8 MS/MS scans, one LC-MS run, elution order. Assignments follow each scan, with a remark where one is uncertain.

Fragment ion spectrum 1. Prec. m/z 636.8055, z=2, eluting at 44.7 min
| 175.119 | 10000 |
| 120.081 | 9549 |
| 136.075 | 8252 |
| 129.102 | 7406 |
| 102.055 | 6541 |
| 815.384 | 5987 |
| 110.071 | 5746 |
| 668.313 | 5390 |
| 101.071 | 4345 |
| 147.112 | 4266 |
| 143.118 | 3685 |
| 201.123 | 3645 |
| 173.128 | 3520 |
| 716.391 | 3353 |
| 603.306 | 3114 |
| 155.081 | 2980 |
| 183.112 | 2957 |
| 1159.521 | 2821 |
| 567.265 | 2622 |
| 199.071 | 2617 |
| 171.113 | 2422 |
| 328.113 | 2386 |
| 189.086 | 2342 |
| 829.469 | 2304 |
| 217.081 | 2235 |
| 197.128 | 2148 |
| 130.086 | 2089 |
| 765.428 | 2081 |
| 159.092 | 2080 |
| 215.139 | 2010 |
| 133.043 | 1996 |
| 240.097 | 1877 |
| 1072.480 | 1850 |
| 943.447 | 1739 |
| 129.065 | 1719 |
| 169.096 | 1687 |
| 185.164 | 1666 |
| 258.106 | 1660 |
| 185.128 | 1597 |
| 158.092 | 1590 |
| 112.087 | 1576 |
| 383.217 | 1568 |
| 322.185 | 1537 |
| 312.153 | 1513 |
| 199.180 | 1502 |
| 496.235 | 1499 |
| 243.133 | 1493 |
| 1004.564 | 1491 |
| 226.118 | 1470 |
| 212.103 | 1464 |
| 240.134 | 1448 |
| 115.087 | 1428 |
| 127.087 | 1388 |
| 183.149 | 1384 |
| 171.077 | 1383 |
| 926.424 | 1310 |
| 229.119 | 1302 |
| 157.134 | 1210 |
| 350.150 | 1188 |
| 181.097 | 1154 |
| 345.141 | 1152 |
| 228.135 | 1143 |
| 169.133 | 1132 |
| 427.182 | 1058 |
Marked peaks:
mz,ion
175.119,y1 +R
322.185,y2 +F
668.313,y5 +SAM(cam)
815.384,y6 +F
943.447,y7 +Q
1072.480,y8 +E
1159.521,y9 +S
201.123,b2 +IS
158.092,y1-NH3
926.424,y7-NH3
183.112,b2-H2O
312.153,b3-H2O
173.128,a2
345.141,internal SEQ
101.071,imm(Q)
102.055,imm(E)
112.087,imm(R-NH3)
120.081,imm(F)
Best hit: ISEQFSAM(cam)FR, 70%

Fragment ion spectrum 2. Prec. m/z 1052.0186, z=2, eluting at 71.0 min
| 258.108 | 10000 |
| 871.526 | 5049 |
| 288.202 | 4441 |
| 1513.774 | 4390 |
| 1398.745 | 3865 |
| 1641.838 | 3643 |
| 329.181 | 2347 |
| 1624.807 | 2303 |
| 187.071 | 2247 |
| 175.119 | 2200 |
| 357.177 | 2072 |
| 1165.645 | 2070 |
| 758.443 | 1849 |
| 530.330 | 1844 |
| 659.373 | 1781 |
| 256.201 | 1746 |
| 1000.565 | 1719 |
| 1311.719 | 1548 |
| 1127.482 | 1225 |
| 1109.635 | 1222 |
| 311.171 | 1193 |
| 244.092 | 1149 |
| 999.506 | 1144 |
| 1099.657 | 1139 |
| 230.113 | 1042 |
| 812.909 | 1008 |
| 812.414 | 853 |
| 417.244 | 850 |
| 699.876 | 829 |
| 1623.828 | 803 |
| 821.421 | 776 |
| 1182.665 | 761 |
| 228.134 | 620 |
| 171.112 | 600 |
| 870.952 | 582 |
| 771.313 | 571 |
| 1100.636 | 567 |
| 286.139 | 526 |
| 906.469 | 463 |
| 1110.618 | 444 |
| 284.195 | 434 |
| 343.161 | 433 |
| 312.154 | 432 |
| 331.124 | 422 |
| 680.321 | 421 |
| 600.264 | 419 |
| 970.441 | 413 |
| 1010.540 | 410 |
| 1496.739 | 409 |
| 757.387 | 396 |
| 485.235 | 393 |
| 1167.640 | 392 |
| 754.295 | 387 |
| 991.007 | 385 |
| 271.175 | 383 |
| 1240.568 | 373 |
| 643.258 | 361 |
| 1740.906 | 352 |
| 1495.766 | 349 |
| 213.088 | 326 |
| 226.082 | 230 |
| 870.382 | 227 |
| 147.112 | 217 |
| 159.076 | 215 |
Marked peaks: none
Best hit: no peptide assigned

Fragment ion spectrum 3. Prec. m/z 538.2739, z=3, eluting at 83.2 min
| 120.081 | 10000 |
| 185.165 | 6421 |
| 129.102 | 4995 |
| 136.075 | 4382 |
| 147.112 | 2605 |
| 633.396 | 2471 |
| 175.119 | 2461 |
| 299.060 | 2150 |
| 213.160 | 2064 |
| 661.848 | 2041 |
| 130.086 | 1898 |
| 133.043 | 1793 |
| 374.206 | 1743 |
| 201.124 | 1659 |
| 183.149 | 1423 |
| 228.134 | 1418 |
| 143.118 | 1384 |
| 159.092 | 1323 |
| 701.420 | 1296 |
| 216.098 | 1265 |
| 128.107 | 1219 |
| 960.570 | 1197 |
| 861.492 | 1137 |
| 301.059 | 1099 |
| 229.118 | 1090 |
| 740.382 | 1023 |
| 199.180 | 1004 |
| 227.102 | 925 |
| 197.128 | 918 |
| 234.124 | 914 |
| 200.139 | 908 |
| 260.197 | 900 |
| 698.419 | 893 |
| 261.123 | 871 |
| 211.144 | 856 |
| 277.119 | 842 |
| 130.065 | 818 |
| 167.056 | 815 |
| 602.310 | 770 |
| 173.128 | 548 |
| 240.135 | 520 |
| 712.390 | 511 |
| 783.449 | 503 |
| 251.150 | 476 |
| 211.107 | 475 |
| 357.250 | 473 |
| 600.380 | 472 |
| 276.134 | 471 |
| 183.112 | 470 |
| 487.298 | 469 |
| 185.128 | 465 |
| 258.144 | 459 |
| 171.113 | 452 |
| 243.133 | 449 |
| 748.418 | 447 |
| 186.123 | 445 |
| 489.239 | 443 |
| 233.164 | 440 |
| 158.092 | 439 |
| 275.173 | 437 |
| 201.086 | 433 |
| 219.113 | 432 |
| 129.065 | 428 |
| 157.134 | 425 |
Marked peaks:
mz,ion
147.112,y1 +K
260.197,y2 +I
633.396,y5 +PYL
748.418,y6 +D
861.492,y7 +L
277.119,b2 +FE
129.102,y1-H2O
130.086,y1-NH3
374.206,internal PYL
120.081,imm(F)
136.075,imm(Y)
Best hit: FEQAQM(ox)LDPYLIK as its M+1 isotope, 98%
Calculated mass: 1610.8014 Da; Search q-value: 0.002; Residues whose order the peaks leave open: F1-E2, Q3-M6, P9-L11

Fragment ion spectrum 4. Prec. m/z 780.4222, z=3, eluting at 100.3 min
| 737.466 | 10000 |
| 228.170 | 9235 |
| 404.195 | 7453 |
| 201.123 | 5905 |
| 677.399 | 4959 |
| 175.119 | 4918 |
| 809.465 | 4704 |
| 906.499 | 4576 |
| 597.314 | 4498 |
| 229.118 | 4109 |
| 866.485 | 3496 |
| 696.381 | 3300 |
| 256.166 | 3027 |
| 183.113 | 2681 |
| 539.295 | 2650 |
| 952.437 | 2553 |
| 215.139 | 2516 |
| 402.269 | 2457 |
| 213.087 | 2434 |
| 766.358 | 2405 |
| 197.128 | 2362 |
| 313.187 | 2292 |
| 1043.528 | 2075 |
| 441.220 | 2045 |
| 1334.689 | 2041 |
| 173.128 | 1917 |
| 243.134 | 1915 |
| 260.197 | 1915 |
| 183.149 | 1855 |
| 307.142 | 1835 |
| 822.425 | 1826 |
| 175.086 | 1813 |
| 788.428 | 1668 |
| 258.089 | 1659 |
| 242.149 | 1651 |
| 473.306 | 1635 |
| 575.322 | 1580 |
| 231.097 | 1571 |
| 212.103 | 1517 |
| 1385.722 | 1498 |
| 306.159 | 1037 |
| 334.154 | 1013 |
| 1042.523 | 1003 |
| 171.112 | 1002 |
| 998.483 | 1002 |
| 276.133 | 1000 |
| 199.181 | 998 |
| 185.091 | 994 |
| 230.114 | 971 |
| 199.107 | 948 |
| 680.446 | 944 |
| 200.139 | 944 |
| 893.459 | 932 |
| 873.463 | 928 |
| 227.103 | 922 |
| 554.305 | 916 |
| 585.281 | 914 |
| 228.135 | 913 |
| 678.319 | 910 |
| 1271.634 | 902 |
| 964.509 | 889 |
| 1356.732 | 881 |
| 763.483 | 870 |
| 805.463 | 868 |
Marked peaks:
mz,ion
260.197,y2 +LK
402.269,y4 +AA
473.306,y5 +A
677.399,y7 +GF
805.463,y8 +Q
906.499,y9 +T
822.425,y17++
256.166,b2 +(cam)-VV
313.187,b3 +G
597.314,b5 +FH
696.381,b6 +V
809.465,b7 +L
866.485,b8 +G
539.295,b10++ +PN
1334.689,b13 +AGE
788.428,y8-NH3
228.170,a2
276.133,internal GFA
404.195,internal QGFA
Best hit: (cam)-VVGFHVLGPNAGEVTQGFAAALK, 70%

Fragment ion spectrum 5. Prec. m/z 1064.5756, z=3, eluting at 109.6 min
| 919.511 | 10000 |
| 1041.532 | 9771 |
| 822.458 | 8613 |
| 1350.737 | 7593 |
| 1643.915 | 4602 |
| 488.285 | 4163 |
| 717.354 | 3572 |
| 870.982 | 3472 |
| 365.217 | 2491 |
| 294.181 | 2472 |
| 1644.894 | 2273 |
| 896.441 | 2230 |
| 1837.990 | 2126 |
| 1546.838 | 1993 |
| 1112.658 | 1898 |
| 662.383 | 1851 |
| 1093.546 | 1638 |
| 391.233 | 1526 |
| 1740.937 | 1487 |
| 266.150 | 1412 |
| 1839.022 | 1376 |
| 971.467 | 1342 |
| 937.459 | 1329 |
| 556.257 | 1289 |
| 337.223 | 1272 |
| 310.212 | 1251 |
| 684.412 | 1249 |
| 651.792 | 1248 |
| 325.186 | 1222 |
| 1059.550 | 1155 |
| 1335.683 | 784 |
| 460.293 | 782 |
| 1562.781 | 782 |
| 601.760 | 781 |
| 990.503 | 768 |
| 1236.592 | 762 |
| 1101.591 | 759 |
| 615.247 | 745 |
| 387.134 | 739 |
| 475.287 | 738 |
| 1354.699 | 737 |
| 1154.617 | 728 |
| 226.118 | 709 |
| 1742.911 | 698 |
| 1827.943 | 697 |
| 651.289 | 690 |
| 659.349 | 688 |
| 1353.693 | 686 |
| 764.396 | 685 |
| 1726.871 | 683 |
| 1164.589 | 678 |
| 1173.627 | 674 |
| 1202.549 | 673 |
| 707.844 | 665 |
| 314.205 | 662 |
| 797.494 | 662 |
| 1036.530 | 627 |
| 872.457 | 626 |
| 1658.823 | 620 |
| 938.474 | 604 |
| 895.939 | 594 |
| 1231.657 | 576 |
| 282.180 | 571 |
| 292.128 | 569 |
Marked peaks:
mz,ion
717.354,y6
1041.532,y10
1154.617,y11 +L
1350.737,y13 +PV
1546.838,y15 +PV
1643.915,y16 +P
822.458,y16++
1740.937,y17 +P
870.982,y17++
1837.990,y18 +P
919.511,y18++
1353.693,b14
971.467,b10-H2O
1236.592,b13-H2O
1335.683,b14-H2O
226.118,internal PGA
266.150,internal PPA
294.181,internal VPP
310.212,internal PVL
325.186,internal PGAV
365.217,internal PPAV
391.233,internal VPPP
488.285,internal PPPPV
1354.699,b14 iso1
Best hit: VSTETSSPLSPPAVPPPPVPVLPGAVPSQTER as its M+1 isotope, 90%
Calculated mass: 3189.6921 Da; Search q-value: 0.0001; Residues whose order the peaks leave open: V1-V14, P18-V19, P20-V21, P23-V26, P27-R32

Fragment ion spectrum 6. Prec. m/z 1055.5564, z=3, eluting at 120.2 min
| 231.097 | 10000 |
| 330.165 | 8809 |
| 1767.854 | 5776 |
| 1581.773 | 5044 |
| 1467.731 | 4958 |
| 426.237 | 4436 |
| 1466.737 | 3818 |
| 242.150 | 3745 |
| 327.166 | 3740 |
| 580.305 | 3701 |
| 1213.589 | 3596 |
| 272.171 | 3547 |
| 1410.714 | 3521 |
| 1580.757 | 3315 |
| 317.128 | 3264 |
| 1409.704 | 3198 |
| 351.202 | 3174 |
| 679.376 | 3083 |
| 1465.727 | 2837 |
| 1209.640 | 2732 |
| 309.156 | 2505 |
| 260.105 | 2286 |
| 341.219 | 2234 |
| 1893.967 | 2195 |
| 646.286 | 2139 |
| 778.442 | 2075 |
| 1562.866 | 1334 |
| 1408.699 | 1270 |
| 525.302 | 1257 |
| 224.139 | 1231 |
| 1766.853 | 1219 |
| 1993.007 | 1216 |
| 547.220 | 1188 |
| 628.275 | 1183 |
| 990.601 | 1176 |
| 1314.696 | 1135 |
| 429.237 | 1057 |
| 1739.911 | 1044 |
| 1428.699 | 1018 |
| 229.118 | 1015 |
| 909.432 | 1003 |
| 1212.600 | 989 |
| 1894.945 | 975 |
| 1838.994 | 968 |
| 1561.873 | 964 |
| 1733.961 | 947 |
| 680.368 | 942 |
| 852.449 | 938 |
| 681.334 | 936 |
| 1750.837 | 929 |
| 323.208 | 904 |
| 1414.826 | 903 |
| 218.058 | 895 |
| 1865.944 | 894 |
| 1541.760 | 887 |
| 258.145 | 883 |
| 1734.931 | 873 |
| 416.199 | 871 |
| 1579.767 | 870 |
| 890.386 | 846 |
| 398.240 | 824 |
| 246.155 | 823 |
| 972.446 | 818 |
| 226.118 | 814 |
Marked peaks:
mz,ion
351.202,y3 +FGK
580.305,y5 +TQ
679.376,y6 +V
778.442,y7 +V
990.601,y9 +LV
1414.826,y13
1561.873,y14 +F
1733.961,y16 +TA
1893.967,y17 +C(cam)
1209.640,y22++
231.097,b2 +TE
330.165,b3 +V
429.237,b4 +V
646.286,b6 +C(cam)G
628.275,b6-H2O
309.156,internal PTQ-H2O
317.128,internal VC(cam)G
327.166,internal PTQ
416.199,internal VVC(cam)G
426.237,internal VPTQ
525.302,internal PTQVV
1562.866,y14 iso1
Best hit: TEVVC(cam)GVPTQVVC(cam)TAFSSHILVVVTQFGK as its M+2 isotope, 99%
Calculated mass: 3161.6253 Da; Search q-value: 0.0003; Residues whose order the peaks leave open: T1-E2, C5-G6, P8-V12, T14-A15, S17-I20, L21-V22, T25-Q26, F27-K29

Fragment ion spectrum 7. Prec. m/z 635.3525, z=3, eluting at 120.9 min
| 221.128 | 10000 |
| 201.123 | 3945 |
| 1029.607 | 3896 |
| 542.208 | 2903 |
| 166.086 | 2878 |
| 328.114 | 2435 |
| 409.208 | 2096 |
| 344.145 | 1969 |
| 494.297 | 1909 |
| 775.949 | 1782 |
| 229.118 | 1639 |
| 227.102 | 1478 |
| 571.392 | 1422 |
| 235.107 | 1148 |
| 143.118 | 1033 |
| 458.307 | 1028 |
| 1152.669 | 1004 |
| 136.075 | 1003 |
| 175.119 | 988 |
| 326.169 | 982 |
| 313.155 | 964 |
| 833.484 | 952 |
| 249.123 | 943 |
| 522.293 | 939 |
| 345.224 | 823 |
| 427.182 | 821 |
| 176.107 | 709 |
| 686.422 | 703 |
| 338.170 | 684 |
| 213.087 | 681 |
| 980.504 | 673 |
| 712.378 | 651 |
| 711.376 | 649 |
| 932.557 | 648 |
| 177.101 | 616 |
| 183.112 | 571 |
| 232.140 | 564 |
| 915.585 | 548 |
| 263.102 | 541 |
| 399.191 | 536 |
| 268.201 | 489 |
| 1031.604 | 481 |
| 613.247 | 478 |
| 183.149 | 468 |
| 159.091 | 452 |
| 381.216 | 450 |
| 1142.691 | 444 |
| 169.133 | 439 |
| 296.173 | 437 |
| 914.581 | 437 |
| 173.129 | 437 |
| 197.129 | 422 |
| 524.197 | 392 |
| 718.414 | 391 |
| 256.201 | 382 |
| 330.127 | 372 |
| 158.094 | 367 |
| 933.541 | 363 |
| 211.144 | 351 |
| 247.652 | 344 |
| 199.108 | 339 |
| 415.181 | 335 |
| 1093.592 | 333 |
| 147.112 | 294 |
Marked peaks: none
Best hit: unknown

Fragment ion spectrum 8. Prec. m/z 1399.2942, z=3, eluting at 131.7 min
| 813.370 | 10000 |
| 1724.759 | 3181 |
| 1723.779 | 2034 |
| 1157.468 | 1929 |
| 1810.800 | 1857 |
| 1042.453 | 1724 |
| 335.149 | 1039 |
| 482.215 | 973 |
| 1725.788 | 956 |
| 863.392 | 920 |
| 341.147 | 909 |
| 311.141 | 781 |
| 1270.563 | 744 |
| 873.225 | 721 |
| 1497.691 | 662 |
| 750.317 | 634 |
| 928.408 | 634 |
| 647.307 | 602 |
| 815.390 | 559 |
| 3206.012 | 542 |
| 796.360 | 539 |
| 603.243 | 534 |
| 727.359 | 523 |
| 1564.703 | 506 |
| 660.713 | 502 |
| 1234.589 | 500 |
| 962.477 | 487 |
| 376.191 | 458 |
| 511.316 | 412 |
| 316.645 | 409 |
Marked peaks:
mz,ion
335.149,y2 +C(cam)R
482.215,y3 +F
813.370,y6 +PSF
928.408,y7 +D
1042.453,y8 +N
1157.468,y9 +D
1270.563,y10 +L
1497.691,y12 +NL
1723.779,y14 +PE
1810.800,y15 +S
603.243,b6
750.317,b7 +F
863.392,b8 +L
796.360,y6-NH3
341.147,internal PEN
Best hit: AEAAMEFLQELNSDVSGSFVEESPENLLDNDPSFFC(cam)R as its M+2 isotope, 80%; alternatively AEAAMEFLQELN(deam)SDVSGSFVEESPENLLDNDPSFFC(cam)R as its M+1 isotope, 5%

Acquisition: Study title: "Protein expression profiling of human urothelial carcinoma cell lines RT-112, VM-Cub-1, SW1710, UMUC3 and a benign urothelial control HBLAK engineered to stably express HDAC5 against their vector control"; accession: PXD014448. Species sampled: Homo sapiens. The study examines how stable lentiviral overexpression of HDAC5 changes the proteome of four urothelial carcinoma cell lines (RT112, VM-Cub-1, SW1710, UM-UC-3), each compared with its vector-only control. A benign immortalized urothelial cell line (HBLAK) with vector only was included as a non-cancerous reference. Cleaved with trypsin. For these measurements the instrument was Q Exactive and fragmentation was done by HCD.